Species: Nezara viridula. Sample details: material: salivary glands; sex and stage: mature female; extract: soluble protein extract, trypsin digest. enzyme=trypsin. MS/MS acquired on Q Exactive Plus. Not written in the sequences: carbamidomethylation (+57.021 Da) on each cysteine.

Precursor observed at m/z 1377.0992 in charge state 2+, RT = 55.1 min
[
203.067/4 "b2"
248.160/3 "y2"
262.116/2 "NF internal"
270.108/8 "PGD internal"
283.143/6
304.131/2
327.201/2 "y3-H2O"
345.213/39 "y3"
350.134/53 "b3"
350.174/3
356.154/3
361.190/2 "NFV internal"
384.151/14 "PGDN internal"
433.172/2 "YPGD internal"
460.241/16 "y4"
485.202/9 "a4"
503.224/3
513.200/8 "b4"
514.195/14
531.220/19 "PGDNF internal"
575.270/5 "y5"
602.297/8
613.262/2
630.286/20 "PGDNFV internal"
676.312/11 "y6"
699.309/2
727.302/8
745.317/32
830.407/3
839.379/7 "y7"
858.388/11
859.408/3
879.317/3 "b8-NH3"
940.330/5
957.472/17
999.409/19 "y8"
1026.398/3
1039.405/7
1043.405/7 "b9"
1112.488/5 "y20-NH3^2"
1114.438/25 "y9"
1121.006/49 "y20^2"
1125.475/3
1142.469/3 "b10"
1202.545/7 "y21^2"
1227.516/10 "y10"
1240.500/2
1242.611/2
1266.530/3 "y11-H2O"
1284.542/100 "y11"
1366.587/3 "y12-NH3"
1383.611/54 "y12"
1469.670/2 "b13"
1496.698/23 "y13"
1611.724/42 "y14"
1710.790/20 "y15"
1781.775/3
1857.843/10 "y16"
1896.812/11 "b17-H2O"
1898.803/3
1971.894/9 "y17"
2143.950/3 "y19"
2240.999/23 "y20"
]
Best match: SDFYPGDNFVDIVGLDCYTDDPTK
Estimated probability: 99%
Elemental formula: C122H173N27O44S
Calculated mass: 2752.1850 Da
Share of listed intensity explained: 82%
Bonds covered: 20 of 23
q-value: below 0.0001
Order not shown by the fragments: S1-D2, G6-D7, T23-K24